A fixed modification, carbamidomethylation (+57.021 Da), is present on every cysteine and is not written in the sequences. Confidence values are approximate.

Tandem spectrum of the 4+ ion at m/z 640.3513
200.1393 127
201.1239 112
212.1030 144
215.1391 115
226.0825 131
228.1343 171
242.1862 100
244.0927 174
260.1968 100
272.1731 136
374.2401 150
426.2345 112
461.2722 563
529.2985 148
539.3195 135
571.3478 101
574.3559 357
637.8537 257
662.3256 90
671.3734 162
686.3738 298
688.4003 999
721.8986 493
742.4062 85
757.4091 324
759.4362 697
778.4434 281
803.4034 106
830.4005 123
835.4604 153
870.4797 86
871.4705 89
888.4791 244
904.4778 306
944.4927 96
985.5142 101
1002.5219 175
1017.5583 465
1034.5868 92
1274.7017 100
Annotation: 200.1393 internal-LN-CO | 201.1239 internal-IS | 226.0825 internal-NE-H2O | 228.1343 internal-LN | 242.1862 b2 | 244.0927 internal-NE | 260.1968 y2 | 374.2401 y3 | 426.2345 internal-KEPA | 461.2722 y4 | 571.3478 b5 | 574.3559 y5 | 637.8537 b11²⁺ | 671.3734 y6-NH3 | 686.3738 b6 | 688.4003 y6 | 721.8986 b13²⁺ | 742.4062 y7-NH3 | 757.4091 b7 | 759.4362 y7 | 778.4434 b14²⁺ | 835.4604 b15²⁺ | 888.4791 y8 | 904.4778 b8 | 1002.5219 y9 | 1017.5583 b9 | 1274.7017 b11
Leading candidate: KISELDAFLKEPALNEANLSNLK as its M+1 isotope
Assignment confidence: 90%
Modifications: none
Cleavages seen: 16 of 22
Source protein: Proteasome activator complex subunit 1 (PSME1, Q06323)
Residues whose order the peaks leave open: K1-I2, S3-L5, K10-E11, P12-A13, L22-K23

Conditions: The material is from Homo sapiens. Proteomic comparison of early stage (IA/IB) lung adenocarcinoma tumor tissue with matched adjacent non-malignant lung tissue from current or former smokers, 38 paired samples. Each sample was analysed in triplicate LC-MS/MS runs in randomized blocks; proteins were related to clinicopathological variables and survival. Recorded for this sample: material: lung tissue; clinical group: adjacent non-malignant lung tissue; method: nanoLC-MS/MS, Q Exactive Plus, data-dependent, label-free. The sample was digested using trypsin. The fragments were produced by HCD.